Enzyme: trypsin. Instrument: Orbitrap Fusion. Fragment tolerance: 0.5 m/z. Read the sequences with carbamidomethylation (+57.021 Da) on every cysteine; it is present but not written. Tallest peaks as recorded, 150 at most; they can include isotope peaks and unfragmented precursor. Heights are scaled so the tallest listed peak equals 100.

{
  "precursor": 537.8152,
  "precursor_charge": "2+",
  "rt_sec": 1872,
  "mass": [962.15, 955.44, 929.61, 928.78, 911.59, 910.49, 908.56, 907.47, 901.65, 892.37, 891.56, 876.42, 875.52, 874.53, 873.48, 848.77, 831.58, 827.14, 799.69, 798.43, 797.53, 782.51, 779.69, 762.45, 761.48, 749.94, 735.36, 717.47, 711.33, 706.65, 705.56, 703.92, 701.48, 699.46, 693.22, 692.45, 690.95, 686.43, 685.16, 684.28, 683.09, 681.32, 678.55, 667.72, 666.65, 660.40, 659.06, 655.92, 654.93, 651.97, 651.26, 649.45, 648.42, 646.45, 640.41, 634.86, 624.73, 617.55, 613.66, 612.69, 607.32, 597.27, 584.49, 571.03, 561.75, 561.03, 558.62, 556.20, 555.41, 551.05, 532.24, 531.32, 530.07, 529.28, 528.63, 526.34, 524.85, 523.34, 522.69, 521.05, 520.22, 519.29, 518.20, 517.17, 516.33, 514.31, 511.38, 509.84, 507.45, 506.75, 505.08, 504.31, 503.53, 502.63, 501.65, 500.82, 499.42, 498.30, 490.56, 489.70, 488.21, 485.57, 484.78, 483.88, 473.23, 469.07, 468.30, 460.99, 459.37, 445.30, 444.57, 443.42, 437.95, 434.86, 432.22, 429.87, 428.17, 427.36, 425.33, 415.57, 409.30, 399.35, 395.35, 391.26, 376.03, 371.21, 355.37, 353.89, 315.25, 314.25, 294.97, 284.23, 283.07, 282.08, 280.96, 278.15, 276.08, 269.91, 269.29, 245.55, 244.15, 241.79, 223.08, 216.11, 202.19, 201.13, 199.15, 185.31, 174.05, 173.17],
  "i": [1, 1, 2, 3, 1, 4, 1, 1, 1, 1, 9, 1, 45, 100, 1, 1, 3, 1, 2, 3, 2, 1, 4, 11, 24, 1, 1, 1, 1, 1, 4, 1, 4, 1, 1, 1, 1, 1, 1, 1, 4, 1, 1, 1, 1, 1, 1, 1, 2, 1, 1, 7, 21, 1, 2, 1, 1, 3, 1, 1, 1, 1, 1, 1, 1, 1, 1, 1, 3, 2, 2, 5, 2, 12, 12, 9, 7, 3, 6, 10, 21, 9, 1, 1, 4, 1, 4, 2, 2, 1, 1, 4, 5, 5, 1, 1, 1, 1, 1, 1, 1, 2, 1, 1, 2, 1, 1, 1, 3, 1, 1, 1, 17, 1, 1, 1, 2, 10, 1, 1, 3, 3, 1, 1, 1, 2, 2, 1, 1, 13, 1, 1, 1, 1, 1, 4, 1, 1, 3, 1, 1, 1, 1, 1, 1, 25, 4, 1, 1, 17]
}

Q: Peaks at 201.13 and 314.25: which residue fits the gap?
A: Subtraction gives 113.12, which matches the residue mass of leucine or isoleucine (L/I) (113.08).

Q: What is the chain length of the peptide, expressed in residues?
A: 9 residues long.

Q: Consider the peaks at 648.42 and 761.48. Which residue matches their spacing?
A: The distance between the peaks is 113.06, which fits the residue mass of leucine or isoleucine (L/I), 113.08.

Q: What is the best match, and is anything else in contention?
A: TVLIQEIMK (confidence 99%)

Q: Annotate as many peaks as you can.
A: 173.17 (a2), 201.13 (b2), 278.15 (y2), 314.25 (b3), 399.35 (a4), 409.30 (b4-H2O), 427.36 (b4), 428.17 (b4 M+1), 437.95 (y7++), 520.22 (y4), 521.05 (y4 M+1), 528.63 (precursor-H2O++), 555.41 (b5), 648.42 (y5), 649.45 (y5 M+1), 761.48 (y6), 762.45 (y6 M+1), 874.53 (y7), 875.52 (y7 M+1), 910.49 (b8-H2O), 911.59 (b8-H2O M+1)

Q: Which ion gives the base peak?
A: m/z 874.53: y7, the last 7 residues (LIQEIMK), charge 1+.

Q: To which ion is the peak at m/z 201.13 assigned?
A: Identity of m/z 201.13: b2 - the first 2 residues (TV), charge 1+.